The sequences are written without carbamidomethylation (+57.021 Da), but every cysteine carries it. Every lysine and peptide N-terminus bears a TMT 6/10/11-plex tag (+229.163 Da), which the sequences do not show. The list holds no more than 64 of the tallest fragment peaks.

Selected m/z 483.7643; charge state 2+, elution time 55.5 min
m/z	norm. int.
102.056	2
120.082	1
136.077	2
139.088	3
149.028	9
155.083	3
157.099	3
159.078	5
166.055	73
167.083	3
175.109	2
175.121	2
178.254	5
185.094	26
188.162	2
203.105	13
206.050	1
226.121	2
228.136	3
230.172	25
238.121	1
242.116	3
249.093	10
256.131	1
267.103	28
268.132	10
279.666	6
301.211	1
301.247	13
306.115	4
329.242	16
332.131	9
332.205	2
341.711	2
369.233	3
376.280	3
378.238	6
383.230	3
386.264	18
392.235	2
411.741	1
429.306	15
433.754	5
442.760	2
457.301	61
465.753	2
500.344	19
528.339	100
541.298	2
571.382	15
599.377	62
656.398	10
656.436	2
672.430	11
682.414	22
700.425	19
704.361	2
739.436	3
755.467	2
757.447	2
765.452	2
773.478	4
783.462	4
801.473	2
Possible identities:
1) VGAAATTM[Oxidation] (almost certain, 99%)
Modifications: oxidation on M8 | Mass error: +8.9 ppm | Explained intensity: 77% | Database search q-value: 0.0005 | From protein: 3-chloro-4-hydroxyphenylacetate reductive dehalogenase (cprA, P81594) | Species: Desulfitobacterium hafniense | Peptide ends: one end was not made by the enzyme
Peak identities: 102.056: y1-CH4SO+, 166.055: y1+, 203.105: y2-CH4SO+, 230.172: tag ion, 249.093: y2-H2O+, 267.103: y2+, 301.247: a1+, 329.242: b1+, 386.264: b2+, 429.306: a3+, 457.301: b3+, 500.344: a4+, 528.339: b4+, 571.382: a5+, 599.377: b5+, 672.430: a6+, 682.414: b6-H2O+, 700.425: b6+, 773.478: a7+, 783.462: b7-H2O+, 801.473: b7+

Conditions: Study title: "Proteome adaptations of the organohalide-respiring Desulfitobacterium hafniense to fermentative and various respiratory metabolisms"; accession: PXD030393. Sample species: Desulfitobacterium hafniense DCB-2. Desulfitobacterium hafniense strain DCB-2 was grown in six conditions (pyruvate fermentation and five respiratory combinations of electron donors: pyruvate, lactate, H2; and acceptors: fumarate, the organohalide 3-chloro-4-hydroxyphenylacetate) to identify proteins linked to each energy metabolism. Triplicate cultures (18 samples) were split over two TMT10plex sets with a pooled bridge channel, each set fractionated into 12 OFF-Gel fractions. Recorded for this sample: strain: DCB-2; material: cells; extract: OFF-Gel peptide fraction; fraction: 06. Peptides were generated by digestion with trypsin. MS instrument: Orbitrap Fusion Lumos | fragmentation: HCD.